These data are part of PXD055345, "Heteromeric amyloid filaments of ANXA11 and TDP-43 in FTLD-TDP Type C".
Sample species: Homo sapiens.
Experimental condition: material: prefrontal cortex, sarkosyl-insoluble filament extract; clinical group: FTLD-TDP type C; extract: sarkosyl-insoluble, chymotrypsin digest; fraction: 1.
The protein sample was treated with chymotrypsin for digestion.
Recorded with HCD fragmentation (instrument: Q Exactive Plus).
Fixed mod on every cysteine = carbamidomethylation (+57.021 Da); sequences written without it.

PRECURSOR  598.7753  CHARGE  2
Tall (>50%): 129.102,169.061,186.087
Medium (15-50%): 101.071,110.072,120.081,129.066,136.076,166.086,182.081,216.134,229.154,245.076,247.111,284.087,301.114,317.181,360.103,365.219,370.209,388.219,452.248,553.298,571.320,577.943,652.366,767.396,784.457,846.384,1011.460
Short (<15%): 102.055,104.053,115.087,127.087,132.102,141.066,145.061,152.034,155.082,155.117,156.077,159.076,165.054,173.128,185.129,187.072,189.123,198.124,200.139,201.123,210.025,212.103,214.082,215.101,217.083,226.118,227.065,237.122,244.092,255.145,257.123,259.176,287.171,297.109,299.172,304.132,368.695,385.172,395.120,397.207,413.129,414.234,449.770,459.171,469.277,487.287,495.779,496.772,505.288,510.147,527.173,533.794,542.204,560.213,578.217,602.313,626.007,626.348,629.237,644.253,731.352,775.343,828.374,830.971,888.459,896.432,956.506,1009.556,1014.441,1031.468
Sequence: GQDEDVTSKAF 0.99
Modified residues: none | Chemical formula: C50H77N13O21 | Precursor error: +0.3 ppm | Explained intensity: 36% | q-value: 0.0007 | Source protein: Sarcoplasmic/endoplasmic reticulum calcium ATPase 2 (ATP2A2, P16615) | Residues: 642-652 | Taxon: Homo sapiens | Stretches of unproven order: G1-Q2
Labelled peaks:
ion	m/z
immonium Q	101.071
immonium E	102.055
immonium F	120.081
y1+	166.086
b2-NH3+	169.061
b2+	186.087
y2+	237.122
b3-NH3+	284.087
int(SKA)	287.171
b3+	301.114
int(DED)	360.103
y3+	365.219
int(TSKA)	388.219
b4-NH3+	413.129
y4+	452.248
int(DEDV)	459.171
b5-H2O+	527.173
y5+	553.298
b6+	644.253
y6+	652.366
y7+	767.396
y8+	896.432
y9+	1011.460
b10-NH3+	1014.441
b10+	1031.468
Likely interfering peptide: KLAKEVDPQGL (2+), giving y1+ 132.102, y2+ 189.123, y3+ 317.181, y4+ 414.234, b7+ 784.457, y9+ 956.506